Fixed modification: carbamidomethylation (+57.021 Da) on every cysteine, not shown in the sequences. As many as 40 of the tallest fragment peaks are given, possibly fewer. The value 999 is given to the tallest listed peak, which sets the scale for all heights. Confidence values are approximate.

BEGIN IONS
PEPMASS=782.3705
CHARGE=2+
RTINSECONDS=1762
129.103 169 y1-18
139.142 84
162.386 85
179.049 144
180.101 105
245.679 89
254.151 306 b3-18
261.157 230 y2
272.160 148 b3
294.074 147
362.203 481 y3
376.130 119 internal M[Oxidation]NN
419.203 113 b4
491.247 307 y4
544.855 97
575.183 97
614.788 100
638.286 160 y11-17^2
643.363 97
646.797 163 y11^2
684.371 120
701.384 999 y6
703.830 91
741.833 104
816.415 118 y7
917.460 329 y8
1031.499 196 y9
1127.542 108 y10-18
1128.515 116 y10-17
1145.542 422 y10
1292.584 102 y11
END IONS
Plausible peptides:
1. ASIM[Oxidation]NNTDPIETNK | 0.99
PTMs: oxidation on M4; Elemental formula: C63H106N18O26S; Mass error: +1.2 ppm; Backbone bonds with an ion: 9 of 13; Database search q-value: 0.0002; Protein's organism: Aspergillus oryzae; Precursor neutral mass: 1562.726 Da; Residues whose order the peaks leave open: A1-I3, P9-I10, N13-K14

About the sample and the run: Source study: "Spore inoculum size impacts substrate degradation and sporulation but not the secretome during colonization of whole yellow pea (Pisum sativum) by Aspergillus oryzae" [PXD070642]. The study covers Lathyrus oleraceus and Aspergillus oryzae RIB40. Conditions of this sample: material: aqueous extract of colonized pea; time: 7 days; medium: whole yellow pea (solid-state fermentation). Peptides were generated by digestion with trypsin. Acquisition was done on Orbitrap Exploris 480.